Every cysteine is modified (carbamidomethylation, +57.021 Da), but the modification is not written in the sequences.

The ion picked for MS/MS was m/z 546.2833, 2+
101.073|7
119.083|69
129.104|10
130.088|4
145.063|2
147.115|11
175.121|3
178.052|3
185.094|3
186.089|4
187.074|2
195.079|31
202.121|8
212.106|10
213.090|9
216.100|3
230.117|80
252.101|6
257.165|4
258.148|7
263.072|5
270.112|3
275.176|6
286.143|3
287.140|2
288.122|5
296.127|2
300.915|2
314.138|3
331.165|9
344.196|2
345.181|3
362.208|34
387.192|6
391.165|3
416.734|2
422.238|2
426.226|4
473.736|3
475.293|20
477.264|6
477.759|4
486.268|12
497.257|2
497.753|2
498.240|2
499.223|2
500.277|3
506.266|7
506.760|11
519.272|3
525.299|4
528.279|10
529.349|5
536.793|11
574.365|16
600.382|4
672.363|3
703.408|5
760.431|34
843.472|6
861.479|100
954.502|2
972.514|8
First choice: M(ox)DTQAPLTAK
Confidence: 0.90
Close rivals: -
PTMs: oxidation on M1
Chemical formula: C45H78N12O17S
Calculated mass: 1090.5329 Da
Matched intensity: 4%
Cleavages seen: 3 of 9
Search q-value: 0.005
Source protein: Ribosomal RNA small subunit methyltransferase H (rsmH, A0AAW9KAJ0)
Residues: 131-140
Order taken from the database: M1-D2, T3-Q4, A5-A9
Peak assignments:
147.115 → y1 +K
600.382 → y6
263.072 → b2 +M(ox)D
130.088 → y1-17

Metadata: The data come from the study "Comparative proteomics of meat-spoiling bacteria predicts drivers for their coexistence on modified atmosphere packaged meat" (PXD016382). The sample: material: bacterial cells; medium: meat simulation medium; time: exponential growth phase. enzyme=trypsin. For these measurements the instrument was Q Exactive HF-X and fragmentation was done by HCD.